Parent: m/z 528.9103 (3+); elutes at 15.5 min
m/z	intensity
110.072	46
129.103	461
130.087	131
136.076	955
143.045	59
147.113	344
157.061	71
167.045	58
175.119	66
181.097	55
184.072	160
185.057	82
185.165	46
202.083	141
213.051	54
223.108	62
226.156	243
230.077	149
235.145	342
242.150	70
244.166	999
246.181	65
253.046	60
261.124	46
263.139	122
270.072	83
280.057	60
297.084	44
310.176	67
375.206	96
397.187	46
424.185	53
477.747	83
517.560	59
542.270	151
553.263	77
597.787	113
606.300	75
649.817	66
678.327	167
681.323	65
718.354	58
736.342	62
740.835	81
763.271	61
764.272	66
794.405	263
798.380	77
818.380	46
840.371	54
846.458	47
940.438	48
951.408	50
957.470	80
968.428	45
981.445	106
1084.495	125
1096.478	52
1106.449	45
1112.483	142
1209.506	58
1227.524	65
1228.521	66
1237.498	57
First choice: NDGSQERPYYMPK (confident)
Modified residues: none
Monoisotopic mass: 1583.7038 Da
Error: +3.3 ppm
Matched intensity: 56%
Bonds covered: 9 of 12
Neutral mass: 1583.709 Da
Residues the ladder does not order: N1-D2, P8-Y10
Fragment ions:
110.072	46	?
129.103	461	y_1-H2O
130.087	131	y_1-NH3
136.076	955	Imm-Y
143.045	59	?
147.113	344	y_1
157.061	71	?
167.045	58	?
175.119	66	?
181.097	55	?
184.072	160	?
185.057	82	?
185.165	46	?
202.083	141	a_2
213.051	54	b_2-NH3
223.108	62	?
226.156	243	y_2-H2O
230.077	149	b_2
235.145	342	?
242.150	70	?
244.166	999	y_2
246.181	65	?
253.046	60	?
261.124	46	y_4-NH3^2+
263.139	122	?
270.072	83	b_3-NH3
280.057	60	?
297.084	44	?
310.176	67	?
375.206	96	y_3
397.187	46	?
424.185	53	PYY internal
477.747	83	y_7^2+
517.560	59	?
542.270	151	y_8^2+
553.263	77	?
597.787	113	y_9-NH3^2+
606.300	75	y_9^2+
649.817	66	y_10^2+
678.327	167	y_11^2+
681.323	65	?
718.354	58	?
736.342	62	?
740.835	81	?
763.271	61	?
764.272	66	?
794.405	263	?
798.380	77	y_6
818.380	46	?
840.371	54	?
846.458	47	?
940.438	48	?
951.408	50	?
957.470	80	?
968.428	45	?
981.445	106	?
1084.495	125	?
1096.478	52	?
1106.449	45	?
1112.483	142	?
1209.506	58	?
1227.524	65	?
1228.521	66	?
1237.498	57	?

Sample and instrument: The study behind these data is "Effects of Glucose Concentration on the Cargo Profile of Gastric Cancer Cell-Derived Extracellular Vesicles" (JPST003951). Organism: Mus musculus. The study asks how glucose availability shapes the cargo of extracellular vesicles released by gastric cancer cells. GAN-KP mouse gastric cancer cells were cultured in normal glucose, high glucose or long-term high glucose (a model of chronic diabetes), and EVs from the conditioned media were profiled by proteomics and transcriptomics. Proteolysis was carried out with trypsin. The measurements were made on Q Exactive.